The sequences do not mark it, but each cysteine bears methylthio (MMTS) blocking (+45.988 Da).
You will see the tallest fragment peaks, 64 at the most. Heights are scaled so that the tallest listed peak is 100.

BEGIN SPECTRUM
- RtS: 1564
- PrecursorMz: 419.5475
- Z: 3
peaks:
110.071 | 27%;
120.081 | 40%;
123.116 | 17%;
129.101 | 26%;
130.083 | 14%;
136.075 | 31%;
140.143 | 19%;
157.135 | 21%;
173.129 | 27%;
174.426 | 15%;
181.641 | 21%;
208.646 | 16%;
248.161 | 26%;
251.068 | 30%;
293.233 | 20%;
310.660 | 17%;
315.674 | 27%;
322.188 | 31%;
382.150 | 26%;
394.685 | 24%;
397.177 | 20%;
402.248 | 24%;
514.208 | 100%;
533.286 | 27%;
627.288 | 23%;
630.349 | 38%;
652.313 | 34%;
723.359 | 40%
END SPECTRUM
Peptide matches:
  DFHNLPDGITK, 0.80
Precursor neutral mass: 1255.621 Da
Fragment annotation:
- 248.161: y2 +TK
- 533.286: y5 +DGI
- 630.349: y6 +P
- 315.674: y6^2
- 514.208: b4
- 627.288: b5 +L
- 129.101: y1-H2O
- 382.150: b3-H2O
- 110.071: imm H
- 120.081: imm F

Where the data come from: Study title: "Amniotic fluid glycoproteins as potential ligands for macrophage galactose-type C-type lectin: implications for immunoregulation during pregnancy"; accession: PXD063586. Organism of origin: Homo sapiens. The study tests whether human amniotic fluid glycoproteins bind the macrophage galactose-type C-type lectin (MGL, CLEC10A), a possible immunoregulatory route during pregnancy. Amniotic fluid proteins were isolated by MGL pull-down and by the GalNAc-binding lectins WFL and VVL, and identified by LC-MS/MS. MGL-isolated proteins were also separated by gel into fractions. Recorded for this sample: material: amniotic fluid. Proteins were proteolysed with trypsin. Data acquired on Orbitrap Exploris 480.